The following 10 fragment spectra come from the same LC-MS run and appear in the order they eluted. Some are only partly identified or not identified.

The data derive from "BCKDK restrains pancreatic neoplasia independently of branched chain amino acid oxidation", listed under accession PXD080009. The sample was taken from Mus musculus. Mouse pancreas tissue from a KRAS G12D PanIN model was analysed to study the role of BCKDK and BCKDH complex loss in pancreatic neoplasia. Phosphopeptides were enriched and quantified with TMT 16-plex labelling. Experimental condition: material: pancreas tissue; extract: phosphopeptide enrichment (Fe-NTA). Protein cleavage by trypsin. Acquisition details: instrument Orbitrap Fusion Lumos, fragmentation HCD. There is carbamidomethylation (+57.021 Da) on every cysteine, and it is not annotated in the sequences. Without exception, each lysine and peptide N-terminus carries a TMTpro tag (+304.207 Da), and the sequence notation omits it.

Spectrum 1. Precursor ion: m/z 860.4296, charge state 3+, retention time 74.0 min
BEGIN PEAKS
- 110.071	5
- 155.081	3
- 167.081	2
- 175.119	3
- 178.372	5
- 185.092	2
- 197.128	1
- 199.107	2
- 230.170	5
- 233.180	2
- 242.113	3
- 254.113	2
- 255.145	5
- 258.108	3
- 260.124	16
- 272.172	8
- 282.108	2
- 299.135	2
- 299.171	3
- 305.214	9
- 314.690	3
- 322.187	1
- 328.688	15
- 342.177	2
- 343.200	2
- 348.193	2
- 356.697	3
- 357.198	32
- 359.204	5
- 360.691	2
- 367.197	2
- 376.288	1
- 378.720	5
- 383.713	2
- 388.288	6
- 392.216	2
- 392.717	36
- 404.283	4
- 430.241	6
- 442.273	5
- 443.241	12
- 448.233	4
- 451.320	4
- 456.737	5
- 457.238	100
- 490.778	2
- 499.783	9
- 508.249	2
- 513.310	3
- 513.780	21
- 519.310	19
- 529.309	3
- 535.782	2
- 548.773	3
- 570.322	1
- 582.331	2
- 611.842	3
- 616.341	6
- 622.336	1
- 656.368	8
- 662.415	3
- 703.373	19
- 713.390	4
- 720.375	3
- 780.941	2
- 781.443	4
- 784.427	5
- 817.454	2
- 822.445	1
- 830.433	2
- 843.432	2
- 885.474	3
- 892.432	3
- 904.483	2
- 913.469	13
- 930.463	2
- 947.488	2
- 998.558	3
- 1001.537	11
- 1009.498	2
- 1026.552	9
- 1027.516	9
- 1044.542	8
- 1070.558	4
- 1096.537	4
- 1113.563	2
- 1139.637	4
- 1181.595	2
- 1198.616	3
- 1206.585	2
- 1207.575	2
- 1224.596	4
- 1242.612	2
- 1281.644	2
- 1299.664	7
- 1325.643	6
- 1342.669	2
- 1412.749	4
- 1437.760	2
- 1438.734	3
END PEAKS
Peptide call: VDHGAEIIT[Phospho]Q[Deamidated]SPSRSSVASPR
Estimated probability: 90%
Theoretical neutral mass: 2578.2713 Da
Measured neutral mass: 2578.267 Da
Identified fragments: 110.071 immonium H, 167.081 SP-18 internal, 175.119 y1, 185.092 SP internal, 255.145 y2-17, 258.108 GAE internal, 272.172 y2, 305.214 whole tag, 328.688 b3^2, 342.177 y3-17, 348.193 b4-18^2, 357.198 b4^2, 359.204 y3, 376.288 a1, 383.713 b5-18^2, 392.717 b5^2, 404.283 b1, 430.241 y4, 448.233 b6-18^2, 457.238 b6^2, 513.780 b7^2, 519.310 b2, 529.309 y5, 570.322 b8^2, 611.842 b9-98^2, 616.341 y6, 656.368 b3, 703.373 y7, 713.390 b4, 784.427 b5, 885.474 a6, 913.469 b6, 998.558 a7, 1026.552 b7, 1113.563 y11-17, 1139.637 b8, 1242.612 y12-17, 1342.669 y13-98

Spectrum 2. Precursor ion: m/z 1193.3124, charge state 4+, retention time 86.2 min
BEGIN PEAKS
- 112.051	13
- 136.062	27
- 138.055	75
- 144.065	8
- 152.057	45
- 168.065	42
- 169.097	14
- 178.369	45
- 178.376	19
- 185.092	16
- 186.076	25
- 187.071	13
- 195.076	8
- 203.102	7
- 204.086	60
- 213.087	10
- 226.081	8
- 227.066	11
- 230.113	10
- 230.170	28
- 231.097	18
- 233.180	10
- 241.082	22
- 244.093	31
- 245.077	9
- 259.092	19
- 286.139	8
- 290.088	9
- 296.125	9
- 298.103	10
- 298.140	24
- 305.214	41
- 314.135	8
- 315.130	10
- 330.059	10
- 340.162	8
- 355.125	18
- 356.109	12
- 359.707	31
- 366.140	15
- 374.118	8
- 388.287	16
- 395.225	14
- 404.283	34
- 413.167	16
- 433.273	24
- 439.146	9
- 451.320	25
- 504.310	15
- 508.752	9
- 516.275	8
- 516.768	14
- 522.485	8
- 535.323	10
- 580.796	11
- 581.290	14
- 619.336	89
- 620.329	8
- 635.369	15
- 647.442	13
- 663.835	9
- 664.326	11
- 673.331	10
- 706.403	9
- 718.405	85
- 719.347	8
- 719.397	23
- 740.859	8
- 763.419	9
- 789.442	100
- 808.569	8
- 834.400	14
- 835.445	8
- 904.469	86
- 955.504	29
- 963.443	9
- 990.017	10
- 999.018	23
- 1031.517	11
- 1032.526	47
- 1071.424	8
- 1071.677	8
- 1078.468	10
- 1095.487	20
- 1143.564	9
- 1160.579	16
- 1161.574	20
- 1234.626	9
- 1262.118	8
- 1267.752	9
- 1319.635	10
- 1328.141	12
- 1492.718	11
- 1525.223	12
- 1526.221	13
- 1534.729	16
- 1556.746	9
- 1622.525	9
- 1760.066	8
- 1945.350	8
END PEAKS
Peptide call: QADVADQQTTELPAENGETENQSPASEEEKEAKS[Phospho]D as its M+2 isotope
Estimated probability: 90%
Theoretical neutral mass: 4767.2342 Da
Measured neutral mass: 4769.220 Da (M+2 peak)
Identified fragments: 286.139 ADV internal, 298.140 PAE internal, 305.214 whole tag, 315.130 ADQ internal, 433.273 b1, 504.310 b2, 619.336 b3, 635.369 y3-98, 706.403 y4-98, 718.405 b4, 763.419 y8-98^2, 789.442 b5, 835.445 y5-98, 904.469 b6, 955.504 y12-98^2, 999.018 y13-98^2, 1032.526 b7, 1143.564 b8-17, 1160.579 b8, 1161.574 b8 M+1, 1267.752 y6-98, 1328.141 y19-98^2

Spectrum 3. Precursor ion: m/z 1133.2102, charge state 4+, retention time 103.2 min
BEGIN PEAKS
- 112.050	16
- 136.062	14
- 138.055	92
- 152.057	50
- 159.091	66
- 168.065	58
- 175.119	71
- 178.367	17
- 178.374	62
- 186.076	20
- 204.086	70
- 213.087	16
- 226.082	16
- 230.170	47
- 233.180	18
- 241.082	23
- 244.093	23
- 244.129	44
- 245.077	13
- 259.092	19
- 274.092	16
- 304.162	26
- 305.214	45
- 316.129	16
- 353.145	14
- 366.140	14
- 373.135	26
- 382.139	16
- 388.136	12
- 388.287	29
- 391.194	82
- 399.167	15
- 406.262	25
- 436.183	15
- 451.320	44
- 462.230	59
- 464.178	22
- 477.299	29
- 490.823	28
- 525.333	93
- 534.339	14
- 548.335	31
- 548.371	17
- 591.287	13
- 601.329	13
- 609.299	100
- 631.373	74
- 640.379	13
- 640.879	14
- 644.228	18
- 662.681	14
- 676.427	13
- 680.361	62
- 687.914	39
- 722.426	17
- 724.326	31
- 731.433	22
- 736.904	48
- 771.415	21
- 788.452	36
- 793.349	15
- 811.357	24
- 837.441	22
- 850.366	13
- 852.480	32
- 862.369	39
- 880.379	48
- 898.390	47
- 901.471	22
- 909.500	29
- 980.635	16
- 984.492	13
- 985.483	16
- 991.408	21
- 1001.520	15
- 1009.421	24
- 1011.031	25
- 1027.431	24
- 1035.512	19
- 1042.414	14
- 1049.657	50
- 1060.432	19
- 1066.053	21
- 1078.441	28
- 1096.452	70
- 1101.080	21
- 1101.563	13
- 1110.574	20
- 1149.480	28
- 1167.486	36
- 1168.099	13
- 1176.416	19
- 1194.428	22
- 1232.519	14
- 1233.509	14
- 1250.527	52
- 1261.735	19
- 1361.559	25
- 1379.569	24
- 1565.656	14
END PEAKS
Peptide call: TAAKS[Phospho]PDLSNQNS[Phospho]DQANEEWET[Phospho]AS[Phospho]ESSDFASER
Estimated probability: 70%
Alternatives: TAAKS[Phospho]PDLSNQNS[Phospho]DQANEEWET[Phospho]ASESS[Phospho]DFASER [15%]; TAAKS[Phospho]PDLSNQNS[Phospho]DQANEEWET[Phospho]ASES[Phospho]SDFASER [10%]
Measured neutral mass: 4528.812 Da
Identified fragments (first sequence): 159.091 immonium W, 175.119 y1, 213.087 PD internal, 241.082 EE-18 internal, 244.093 DQ internal, 259.092 EE internal, 304.162 y2, 305.214 whole tag, 316.129 EW internal, 373.135 NEE internal, 391.194 y3, 406.262 b1, 462.230 y4, 477.299 b2, 490.823 b4^2, 525.333 b5-98^2, 548.335 b3, 591.287 y5-18, 609.299 y5, 631.373 b7-98^2, 680.361 b7^2, 687.914 b8-98^2, 724.326 y6, 731.433 b9-98^2, 736.904 b8^2, 771.415 b9-18^2, 788.452 b10-98^2, 793.349 y7-18, 811.357 y7, 837.441 b10^2, 852.480 b11-98^2, 880.379 y8-18, 898.390 y8, 901.471 b11^2, 909.500 b12-98^2, 980.635 b4, 1009.421 y9-18, 1027.431 y9, 1049.657 b5-98, 1096.452 y10-98, 1167.486 y11-98, 1176.416 y10-18, 1194.428 y10, 1261.735 b7-98

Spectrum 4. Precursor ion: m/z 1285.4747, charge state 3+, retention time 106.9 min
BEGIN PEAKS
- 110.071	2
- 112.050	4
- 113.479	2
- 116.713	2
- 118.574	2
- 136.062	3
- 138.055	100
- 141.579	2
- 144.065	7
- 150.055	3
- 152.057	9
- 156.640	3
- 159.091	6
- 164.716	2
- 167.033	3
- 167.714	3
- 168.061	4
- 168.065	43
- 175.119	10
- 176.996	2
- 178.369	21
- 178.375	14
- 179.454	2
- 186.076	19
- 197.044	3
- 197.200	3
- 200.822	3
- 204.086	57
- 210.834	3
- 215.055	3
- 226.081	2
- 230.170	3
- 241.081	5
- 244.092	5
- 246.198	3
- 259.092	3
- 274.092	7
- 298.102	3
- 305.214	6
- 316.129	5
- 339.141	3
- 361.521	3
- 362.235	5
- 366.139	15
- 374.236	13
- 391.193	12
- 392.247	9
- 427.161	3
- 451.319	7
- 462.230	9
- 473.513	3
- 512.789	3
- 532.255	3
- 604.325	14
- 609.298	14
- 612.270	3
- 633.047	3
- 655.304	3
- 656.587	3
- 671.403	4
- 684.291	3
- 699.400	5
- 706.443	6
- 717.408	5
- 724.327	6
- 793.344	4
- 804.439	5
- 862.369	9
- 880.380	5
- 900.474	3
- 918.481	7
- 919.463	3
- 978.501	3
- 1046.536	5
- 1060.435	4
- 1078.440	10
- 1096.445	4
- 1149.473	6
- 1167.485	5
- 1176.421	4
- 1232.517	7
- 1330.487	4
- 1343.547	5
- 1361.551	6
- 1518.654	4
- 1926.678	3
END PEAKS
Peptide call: SPDLSNQNS[Phospho]DQANEEWET[Phospho]AS[Phospho]ESS[Phospho]DFASER
Estimated probability: 85%
Alternatives: SPDLSNQNS[Phospho]DQANEEWET[Phospho]AS[Phospho]ES[Phospho]SDFASER [5%]
Theoretical neutral mass: 3853.3917 Da
Measured neutral mass: 3853.402 Da
Identified fragments (first sequence): 159.091 immonium W, 175.119 y1, 305.214 whole tag, 391.193 y3, 392.247 b1, 462.230 y4, 604.325 b3, 609.298 y5, 699.400 b4-18, 717.408 b4, 724.327 y6, 793.344 y7-98, 804.439 b5, 880.380 y8-98, 900.474 b6-18, 918.481 b6, 1046.536 b7, 1176.421 y10-98

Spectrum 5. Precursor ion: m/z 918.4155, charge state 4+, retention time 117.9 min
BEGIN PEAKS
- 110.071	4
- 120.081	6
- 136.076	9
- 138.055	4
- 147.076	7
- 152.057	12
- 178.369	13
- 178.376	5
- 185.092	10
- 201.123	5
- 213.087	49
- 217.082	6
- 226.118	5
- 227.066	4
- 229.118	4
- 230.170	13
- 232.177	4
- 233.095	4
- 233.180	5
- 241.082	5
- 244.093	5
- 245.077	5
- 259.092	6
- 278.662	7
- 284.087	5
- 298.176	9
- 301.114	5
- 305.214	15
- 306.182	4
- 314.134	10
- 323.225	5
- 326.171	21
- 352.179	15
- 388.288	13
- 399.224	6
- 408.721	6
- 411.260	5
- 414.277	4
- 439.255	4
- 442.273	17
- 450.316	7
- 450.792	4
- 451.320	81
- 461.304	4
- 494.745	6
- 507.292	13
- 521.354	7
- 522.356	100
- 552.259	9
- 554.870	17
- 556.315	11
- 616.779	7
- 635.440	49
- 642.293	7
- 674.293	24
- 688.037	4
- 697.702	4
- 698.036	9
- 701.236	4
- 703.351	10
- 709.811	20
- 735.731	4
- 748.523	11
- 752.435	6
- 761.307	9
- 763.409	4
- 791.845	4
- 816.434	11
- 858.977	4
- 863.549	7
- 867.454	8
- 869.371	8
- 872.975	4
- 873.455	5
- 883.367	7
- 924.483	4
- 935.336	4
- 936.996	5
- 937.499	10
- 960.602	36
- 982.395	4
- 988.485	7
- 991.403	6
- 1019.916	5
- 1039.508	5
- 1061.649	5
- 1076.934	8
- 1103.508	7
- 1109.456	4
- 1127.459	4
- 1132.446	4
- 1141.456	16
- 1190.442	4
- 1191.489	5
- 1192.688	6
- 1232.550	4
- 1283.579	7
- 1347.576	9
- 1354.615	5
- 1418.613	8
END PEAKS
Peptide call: HNM[Oxidation]IGDDEDAYS[Phospho]DSEGNEVMTPDILAK
Estimated probability: 90%
Alternatives: HNM[Oxidation]IGDDEDAYSDS[Phospho]EGNEVMTPDILAK [10%]
Theoretical neutral mass: 3669.6349 Da
Measured neutral mass: 3669.633 Da
Specificity: one end was not made by the enzyme
Identified fragments (first sequence): 110.071 immonium H, 136.076 immonium Y, 185.092 PD-28 internal, 201.123 EV-28 internal, 213.087 PD internal, 217.082 SE internal, 227.066 DE-18 internal, 229.118 EV internal, 233.095 MT internal, 244.093 NE internal, 245.077 DE internal, 278.662 b2^2, 301.114 EGN internal, 305.214 whole tag, 314.134 TPD internal, 326.171 PDI internal, 352.179 b3^2, 408.721 b4^2, 414.277 a1, 439.255 PDIL internal, 442.273 b1, 451.320 y1, 494.745 b6^2, 522.356 y2, 552.259 b7^2, 556.315 b2, 616.779 b8^2, 635.440 y3, 674.293 b9^2, 703.351 b3, 709.811 b10^2, 748.523 y4, 752.435 b4-64, 816.434 b4, 863.549 y5, 873.455 b5, 883.367 b13-98^2, 924.483 b6-64, 960.602 y6, 988.485 b6, 991.403 b15-98^2, 1019.916 b16-98^2, 1039.508 b7-64, 1061.649 y7, 1076.934 b17-98^2, 1103.508 b7, 1141.456 b18-98^2, 1190.442 b18^2, 1192.688 y8, 1232.550 b8, 1283.579 b9-64, 1347.576 b9, 1354.615 b10-64, 1418.613 b10

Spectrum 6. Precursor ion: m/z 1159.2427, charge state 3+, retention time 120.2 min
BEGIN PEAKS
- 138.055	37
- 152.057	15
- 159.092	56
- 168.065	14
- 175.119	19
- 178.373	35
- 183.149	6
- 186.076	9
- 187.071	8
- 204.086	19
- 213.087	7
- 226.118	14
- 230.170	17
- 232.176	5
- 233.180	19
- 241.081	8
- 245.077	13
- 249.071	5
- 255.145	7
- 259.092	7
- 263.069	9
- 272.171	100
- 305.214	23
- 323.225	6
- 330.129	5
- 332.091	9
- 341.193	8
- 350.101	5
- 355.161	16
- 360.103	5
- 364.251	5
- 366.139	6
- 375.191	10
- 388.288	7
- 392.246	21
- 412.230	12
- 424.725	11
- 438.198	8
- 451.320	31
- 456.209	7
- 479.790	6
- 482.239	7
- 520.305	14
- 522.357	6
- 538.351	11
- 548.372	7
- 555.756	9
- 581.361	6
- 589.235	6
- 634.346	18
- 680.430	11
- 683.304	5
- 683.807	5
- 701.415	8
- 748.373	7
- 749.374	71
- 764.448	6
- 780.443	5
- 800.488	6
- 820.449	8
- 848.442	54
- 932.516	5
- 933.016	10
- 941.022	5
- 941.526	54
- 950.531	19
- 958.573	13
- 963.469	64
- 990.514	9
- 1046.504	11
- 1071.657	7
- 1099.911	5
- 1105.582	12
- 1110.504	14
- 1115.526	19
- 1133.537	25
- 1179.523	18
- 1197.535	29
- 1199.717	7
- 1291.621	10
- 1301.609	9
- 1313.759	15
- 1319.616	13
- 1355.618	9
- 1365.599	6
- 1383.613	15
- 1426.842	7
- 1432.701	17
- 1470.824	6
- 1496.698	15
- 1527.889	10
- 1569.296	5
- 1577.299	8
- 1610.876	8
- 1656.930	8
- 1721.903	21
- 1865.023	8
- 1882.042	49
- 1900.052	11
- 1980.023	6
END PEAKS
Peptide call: SQNDVDM[Oxidation]SWIPQETLNQINKAS[Phospho]PR
Estimated probability: 99%
Theoretical neutral mass: 3474.7100 Da
Measured neutral mass: 3474.706 Da
Specificity: one end was not made by the enzyme
Identified fragments: 159.092 immonium W, 175.119 y1, 226.118 PQ internal, 255.145 y2-17, 263.069 DM[Oxidation] internal, 272.171 y2, 305.214 whole tag, 330.129 DVD internal, 332.091 DM[Oxidation]S-18 internal, 341.193 y3-98, 350.101 DM[Oxidation]S internal, 355.161 PQE internal, 364.251 a1, 392.246 b1, 412.230 y4-98, 456.209 PQET internal, 479.790 y6-98^2, 520.305 b2, 634.346 b3, 749.374 b4, 764.448 y11-98^2, 820.449 a5, 848.442 b5, 941.526 y14-98^2, 958.573 y6-98, 963.469 b6, 990.514 y14^2, 1046.504 b7-64, 1071.657 y7-98, 1110.504 b7, 1133.537 b8-64, 1179.523 b8-18, 1197.535 b8, 1199.717 y8-98, 1313.759 y9-98, 1319.616 b9-64, 1355.618 a9, 1365.599 b9-18, 1383.613 b9, 1426.842 y10-98, 1432.701 b10-64, 1496.698 b10, 1527.889 y11-98, 1656.930 y12-98, 1882.042 y14-98, 1980.023 y14

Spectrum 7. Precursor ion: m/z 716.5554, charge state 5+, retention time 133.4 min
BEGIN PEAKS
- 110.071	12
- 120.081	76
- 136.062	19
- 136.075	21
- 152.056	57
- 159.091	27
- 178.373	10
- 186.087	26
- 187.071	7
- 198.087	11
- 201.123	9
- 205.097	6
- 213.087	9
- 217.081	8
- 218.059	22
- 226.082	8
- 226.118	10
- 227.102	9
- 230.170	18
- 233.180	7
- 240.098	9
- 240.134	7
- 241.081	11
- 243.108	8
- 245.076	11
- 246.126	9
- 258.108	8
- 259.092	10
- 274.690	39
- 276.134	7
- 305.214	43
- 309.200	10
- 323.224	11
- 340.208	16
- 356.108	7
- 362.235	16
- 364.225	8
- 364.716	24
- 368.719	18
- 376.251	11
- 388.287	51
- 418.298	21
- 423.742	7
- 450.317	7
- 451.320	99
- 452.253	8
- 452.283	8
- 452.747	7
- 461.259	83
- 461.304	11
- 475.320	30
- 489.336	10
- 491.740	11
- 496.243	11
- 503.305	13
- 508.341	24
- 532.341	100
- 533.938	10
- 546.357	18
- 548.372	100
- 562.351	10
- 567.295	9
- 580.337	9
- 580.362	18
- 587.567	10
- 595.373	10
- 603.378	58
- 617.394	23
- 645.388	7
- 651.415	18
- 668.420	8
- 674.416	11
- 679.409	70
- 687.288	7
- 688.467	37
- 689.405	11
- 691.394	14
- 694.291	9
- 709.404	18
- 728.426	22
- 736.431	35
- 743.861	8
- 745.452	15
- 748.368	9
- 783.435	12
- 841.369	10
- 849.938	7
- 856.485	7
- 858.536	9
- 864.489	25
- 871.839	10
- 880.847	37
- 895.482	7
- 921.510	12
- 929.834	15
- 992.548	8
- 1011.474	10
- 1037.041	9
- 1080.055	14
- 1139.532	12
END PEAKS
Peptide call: GIGFGQGAGCLSTDTGEHLGLQFQQS[Phospho]PK
Estimated probability: 90%
Theoretical neutral mass: 3577.7522 Da
Measured neutral mass: 3577.741 Da
Identified fragments: 110.071 immonium H, 120.081 immonium F, 186.087 GAG internal, 243.108 GQG internal, 274.690 y2^2, 305.214 whole tag, 309.200 y3-98^2, 362.235 b1, 451.320 y1, 475.320 b2, 532.341 b3, 548.372 y2, 617.394 y3-98, 651.415 a4, 679.409 b4, 736.431 b5, 745.452 y4-98, 864.489 b6, 921.510 b7, 992.548 b8, 1080.055 y17-98^2

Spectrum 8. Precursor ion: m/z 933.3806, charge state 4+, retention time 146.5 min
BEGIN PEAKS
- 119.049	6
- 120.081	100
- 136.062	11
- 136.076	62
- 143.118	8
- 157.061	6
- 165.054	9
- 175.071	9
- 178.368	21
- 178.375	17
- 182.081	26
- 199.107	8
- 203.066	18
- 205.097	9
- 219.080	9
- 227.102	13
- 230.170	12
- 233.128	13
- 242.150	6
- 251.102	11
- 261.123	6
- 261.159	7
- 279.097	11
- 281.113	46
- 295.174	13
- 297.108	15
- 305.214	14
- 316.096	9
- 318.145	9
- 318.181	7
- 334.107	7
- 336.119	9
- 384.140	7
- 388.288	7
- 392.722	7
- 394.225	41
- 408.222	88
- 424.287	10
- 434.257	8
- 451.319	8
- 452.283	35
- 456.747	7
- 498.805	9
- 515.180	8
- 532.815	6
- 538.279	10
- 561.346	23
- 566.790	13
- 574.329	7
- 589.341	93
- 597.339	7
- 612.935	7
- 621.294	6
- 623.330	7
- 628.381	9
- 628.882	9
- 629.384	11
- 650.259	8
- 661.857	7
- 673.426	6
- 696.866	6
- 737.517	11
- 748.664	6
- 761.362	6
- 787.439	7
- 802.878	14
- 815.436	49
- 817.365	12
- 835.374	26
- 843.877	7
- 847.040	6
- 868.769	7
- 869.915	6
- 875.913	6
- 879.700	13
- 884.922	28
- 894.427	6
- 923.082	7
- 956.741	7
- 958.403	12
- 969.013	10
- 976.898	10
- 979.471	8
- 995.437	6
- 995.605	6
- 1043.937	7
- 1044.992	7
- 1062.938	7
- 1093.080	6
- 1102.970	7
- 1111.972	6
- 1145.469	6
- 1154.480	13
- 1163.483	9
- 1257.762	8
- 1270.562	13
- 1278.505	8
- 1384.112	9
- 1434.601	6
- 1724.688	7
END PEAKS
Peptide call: FHPEPYGLEDDQRS[Phospho]MGYDDLDYGMMSDY
Estimated probability: 98%
Theoretical neutral mass: 3729.4948 Da
Measured neutral mass: 3729.493 Da
Specificity: one end was not made by the enzyme
Identified fragments: 120.081 immonium F, 136.076 immonium Y, 175.071 SD-28 internal, 182.081 y1, 199.107 PE-28 internal, 203.066 SD internal, 219.080 MS internal, 227.102 PE internal, 233.128 PY-28 internal, 261.123 PY internal, 279.097 y2-18, 295.174 b2^2, 297.108 y2, 305.214 whole tag, 316.096 MSD-18 internal, 318.145 PYG internal, 334.107 MSD internal, 336.119 GYD internal, 384.140 y3, 408.222 b4^2, 424.287 a1, 452.283 b1, 456.747 b5^2, 515.180 y4, 538.279 b6^2, 561.346 a2, 566.790 b7^2, 589.341 b2, 623.330 b8^2, 748.664 b16^3, 787.439 a4, 802.878 b11^2, 815.436 b4, 879.700 b19^3, 979.471 b14-98^2, 1044.992 b15-98^2, 1145.469 b26^3, 1384.112 b21-98^2

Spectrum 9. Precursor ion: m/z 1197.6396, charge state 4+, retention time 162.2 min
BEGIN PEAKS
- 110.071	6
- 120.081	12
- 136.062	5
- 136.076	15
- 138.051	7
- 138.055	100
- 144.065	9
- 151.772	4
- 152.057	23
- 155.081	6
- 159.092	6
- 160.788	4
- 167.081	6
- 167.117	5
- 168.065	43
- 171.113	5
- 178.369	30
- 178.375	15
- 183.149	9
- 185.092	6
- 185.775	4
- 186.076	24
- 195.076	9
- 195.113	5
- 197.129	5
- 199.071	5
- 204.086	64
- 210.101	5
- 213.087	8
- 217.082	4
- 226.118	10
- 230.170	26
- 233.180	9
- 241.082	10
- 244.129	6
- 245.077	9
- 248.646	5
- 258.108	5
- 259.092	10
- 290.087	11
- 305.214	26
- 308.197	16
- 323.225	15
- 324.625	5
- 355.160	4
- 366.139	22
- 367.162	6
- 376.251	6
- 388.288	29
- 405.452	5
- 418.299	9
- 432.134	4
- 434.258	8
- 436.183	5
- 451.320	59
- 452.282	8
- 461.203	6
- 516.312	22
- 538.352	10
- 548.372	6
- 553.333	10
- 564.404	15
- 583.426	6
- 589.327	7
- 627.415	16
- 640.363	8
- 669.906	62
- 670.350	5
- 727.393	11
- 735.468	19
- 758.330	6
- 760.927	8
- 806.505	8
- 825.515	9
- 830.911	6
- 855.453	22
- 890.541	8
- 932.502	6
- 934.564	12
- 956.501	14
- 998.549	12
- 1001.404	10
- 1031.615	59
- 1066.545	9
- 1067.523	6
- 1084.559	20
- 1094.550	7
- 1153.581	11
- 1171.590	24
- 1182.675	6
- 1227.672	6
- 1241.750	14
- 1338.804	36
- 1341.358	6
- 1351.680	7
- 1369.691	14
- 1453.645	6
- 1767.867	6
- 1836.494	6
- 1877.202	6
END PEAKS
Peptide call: FTSSQTQSPTPPKPPS[Phospho]PSFELGLSNFPPLPGAAGNLK as its M+1 isotope
Estimated probability: 65%
Alternatives: FTSSQTQSPTPPKPPSPS[Phospho]FELGLSNFPPLPGAAGNLK as its M+1 isotope [15%]; FTSSQTQSPTPPKPPSPSFELGLS[Phospho]NFPPLPGAAGNLK as its M+1 isotope [15%]
Measured neutral mass: 4786.529 Da (M+1 peak)
Identified fragments (first sequence): 120.081 immonium F, 226.118 PGA internal, 305.214 whole tag, 308.197 PPL internal, 451.320 y1, 452.282 b1, 461.203 PSFE internal, 516.312 y8^2, 553.333 b2, 564.404 y2, 627.415 PPK internal, 640.363 b3, 669.906 y11^2, 727.393 b4, 735.468 y4, 806.505 y5, 825.515 PTPPK internal, 855.453 b5, 934.564 y7, 956.501 b6, 998.549 b13^2, 1031.615 y8, 1066.545 b7-18, 1067.523 b7-17, 1084.559 b7, 1153.581 b8-18, 1171.590 b8, 1241.750 y10, 1338.804 y11, 1351.680 b10-18, 1369.691 b10

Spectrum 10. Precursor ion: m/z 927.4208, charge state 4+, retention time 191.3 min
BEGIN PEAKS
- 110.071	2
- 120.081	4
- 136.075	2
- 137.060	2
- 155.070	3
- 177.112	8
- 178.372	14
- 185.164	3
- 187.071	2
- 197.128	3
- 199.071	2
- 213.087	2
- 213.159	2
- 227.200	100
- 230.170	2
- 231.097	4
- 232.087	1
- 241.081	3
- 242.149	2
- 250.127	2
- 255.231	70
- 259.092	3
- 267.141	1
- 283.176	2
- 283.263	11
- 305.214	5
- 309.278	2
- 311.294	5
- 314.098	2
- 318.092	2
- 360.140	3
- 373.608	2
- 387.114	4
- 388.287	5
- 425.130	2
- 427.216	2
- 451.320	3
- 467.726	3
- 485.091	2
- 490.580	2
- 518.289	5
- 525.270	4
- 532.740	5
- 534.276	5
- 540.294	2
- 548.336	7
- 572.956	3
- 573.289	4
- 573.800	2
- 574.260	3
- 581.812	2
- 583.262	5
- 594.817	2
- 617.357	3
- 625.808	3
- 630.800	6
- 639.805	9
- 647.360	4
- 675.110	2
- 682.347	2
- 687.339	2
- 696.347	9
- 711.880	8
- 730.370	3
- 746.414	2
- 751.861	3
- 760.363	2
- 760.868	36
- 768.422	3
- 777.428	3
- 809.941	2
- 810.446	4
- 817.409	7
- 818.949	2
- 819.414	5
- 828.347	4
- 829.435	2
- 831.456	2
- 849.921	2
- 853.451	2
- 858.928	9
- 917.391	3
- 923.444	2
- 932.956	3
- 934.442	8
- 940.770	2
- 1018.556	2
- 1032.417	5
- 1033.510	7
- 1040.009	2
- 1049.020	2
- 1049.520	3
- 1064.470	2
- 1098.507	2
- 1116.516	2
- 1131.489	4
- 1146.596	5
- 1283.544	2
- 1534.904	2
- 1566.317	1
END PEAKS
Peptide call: GSS[Phospho]PDVHTLLEITEESDAVLVDKS[Phospho]DS[Phospho]D
Estimated probability: 80%
Alternatives: GS[Phospho]SPDVHTLLEITEESDAVLVDKS[Phospho]DS[Phospho]D [15%]
Measured neutral mass: 3705.654 Da
Identified fragments (first sequence): 110.071 immonium H, 305.214 whole tag, 318.092 y3-98, 360.140 TEE internal, 485.091 y4-98, 518.289 b3-98, 532.740 b7^2, 534.276 b8-98^2, 574.260 b8-18^2, 583.262 b8^2, 630.800 b9-18^2, 639.805 b9^2, 647.360 b10-98^2, 687.339 b10-18^2, 696.347 b10^2, 711.880 b11-98^2, 730.370 b5-98, 751.861 b11-18^2, 760.868 b11^2, 768.422 b12-98^2, 817.409 b12^2, 818.949 b13-98^2, 828.347 b5, 829.435 b6-98, 858.928 b13-18^2, 917.391 y5-98, 923.444 b14-18^2, 1032.417 y6-98, 1049.020 b17-98^2, 1049.520 b17-98^2 M+1, 1064.470 b7, 1131.489 y7-98